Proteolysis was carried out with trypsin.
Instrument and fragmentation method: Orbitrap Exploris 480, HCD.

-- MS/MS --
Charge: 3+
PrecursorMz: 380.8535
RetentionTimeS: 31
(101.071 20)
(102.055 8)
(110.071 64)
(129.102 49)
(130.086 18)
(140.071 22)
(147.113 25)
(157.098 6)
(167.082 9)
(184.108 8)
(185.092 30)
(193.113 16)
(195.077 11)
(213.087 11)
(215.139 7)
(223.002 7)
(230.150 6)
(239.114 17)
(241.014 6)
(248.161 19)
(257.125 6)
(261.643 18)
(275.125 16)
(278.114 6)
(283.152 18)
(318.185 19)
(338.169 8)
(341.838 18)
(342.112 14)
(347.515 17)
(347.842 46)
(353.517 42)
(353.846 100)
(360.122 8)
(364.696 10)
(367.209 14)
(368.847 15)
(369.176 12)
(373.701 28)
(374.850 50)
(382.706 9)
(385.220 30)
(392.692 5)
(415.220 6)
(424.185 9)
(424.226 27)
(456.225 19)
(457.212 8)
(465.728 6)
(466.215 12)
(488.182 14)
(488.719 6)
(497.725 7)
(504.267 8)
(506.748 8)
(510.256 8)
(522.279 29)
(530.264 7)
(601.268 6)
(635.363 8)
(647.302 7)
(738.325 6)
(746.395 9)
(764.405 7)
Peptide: QTM(+15.99)EIHHTK (prob. 99%)
Modifications: oxidation on M3 | Calculated monoisotopic mass: 1139.5393 Da | Bonds covered: 8 of 8 | Neutral mass: 1139.539 Da
Assignments: a1 (101.071) | imm(E) (102.055) | imm(H) (110.071) | y1-H2O (129.102) | y1-NH3 (130.086) | y1 (147.113) | y3-H2O²⁺ (184.108) | y3²⁺ (193.113) | b2-NH3 (213.087) | y2-H2O (230.150) | internal HT (239.114) | y2 (248.161) | y4²⁺ (261.643) | internal HH (275.125) | y5²⁺ (318.185) | y8³⁺ (338.169) | b3-NH3 (360.122) | y3-H2O (367.209) | y6-H2O²⁺ (373.701) | precursor-H2O³⁺ (374.850) | y6²⁺ (382.706) | y3 (385.220) | y7-CH4SO²⁺ (424.226) | y7²⁺ (456.225) | b4-H2O (488.182) | b8-H2O²⁺ (488.719) | b8²⁺ (497.725) | y4-H2O (504.267) | y8²⁺ (506.748) | y4 (522.279) | b5-H2O (601.268) | y5 (635.363) | b6-H2O (738.325) | y6-H2O (746.395) | y6 (764.405)